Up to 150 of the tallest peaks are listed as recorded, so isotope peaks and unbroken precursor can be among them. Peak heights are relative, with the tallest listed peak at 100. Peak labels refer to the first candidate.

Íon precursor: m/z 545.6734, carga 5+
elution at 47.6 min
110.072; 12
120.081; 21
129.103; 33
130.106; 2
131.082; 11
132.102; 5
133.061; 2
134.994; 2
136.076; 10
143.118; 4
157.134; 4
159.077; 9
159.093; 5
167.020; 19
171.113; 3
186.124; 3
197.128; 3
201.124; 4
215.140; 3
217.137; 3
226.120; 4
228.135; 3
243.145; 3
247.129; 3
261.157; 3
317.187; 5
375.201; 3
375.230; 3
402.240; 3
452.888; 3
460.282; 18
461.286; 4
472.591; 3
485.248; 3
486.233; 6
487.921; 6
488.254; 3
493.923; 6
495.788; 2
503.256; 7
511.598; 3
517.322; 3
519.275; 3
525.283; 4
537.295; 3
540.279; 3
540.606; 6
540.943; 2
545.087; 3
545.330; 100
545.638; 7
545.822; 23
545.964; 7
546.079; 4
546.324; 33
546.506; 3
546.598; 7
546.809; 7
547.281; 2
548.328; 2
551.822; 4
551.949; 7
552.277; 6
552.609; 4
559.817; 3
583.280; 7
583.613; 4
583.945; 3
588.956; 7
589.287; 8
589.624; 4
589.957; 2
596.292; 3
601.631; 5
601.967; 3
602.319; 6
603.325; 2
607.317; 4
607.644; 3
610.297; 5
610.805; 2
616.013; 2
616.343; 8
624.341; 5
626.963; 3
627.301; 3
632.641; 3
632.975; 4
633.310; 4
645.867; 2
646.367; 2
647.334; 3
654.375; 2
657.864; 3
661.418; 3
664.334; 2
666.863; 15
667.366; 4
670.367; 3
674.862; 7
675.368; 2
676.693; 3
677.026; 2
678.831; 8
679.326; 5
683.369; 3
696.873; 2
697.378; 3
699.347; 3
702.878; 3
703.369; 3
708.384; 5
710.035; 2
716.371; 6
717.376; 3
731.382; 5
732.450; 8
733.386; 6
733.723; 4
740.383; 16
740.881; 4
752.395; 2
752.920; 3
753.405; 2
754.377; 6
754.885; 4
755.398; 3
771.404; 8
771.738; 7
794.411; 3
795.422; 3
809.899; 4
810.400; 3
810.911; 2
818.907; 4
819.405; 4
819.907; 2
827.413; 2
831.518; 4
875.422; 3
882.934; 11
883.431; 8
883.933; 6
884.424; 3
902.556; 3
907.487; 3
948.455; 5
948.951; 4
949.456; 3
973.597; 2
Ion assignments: [(120.081, "imm F"), (131.082, "y2++"), (882.934, "b15++"), (883.431, "b15++ iso1"), (589.287, "b15+++ iso1"), (503.256, "y4"), (588.956, "b15+++"), (754.377, "b13++"), (486.233, "y4-NH3"), (716.371, "y6"), (883.933, "b15++ iso2"), (948.455, "b16++"), (948.951, "b16++ iso1"), (754.885, "b13++ iso1"), (589.624, "b15+++ iso2"), (818.907, "b14++"), (633.310, "b16+++ iso2"), (143.118, "a2"), (809.899, "b14-H2O++"), (632.975, "b16+++ iso1"), (819.405, "b14++ iso1"), (632.641, "b16+++"), (697.378, "b12++ iso1"), (699.347, "y6-NH3"), (485.248, "y4-H2O"), (810.400, "b14-H2O++ iso1"), (375.201, "y3"), (717.376, "y6 iso1"), (243.145, "y2-H2O"), (261.157, "y2"), (949.456, "b16++ iso2"), (171.113, "b2"), (647.334, "b11++"), (488.254, "int(MKEV)"), (819.907, "b14++ iso2"), (589.957, "b15+++ iso3"), (696.873, "b12++"), (133.061, "y1")]
Top hit: AVFRGRMSMKEVDEQMLNVQNKN
Confidence: very strong, 99%
Lower-ranked matches: none found
Mods: none
Chemical formula: C113H190N36O36S3
Share of listed intensity explained: 22%
Order taken from the database: A1-V2, F3-E11, N18-V19

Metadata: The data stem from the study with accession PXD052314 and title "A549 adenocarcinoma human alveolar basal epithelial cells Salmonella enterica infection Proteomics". Species listed for the study: Escherichia coli and Homo sapiens. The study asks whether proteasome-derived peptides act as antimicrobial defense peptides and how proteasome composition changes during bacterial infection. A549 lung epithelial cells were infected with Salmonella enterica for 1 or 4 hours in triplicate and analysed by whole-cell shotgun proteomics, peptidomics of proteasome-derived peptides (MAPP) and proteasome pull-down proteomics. The sample: strain: A549; material: cells. The peptides under study were measured in the absence of a protease digestion step. Peptides were fragmented with HCD and the spectra were recorded on Orbitrap Exploris 480.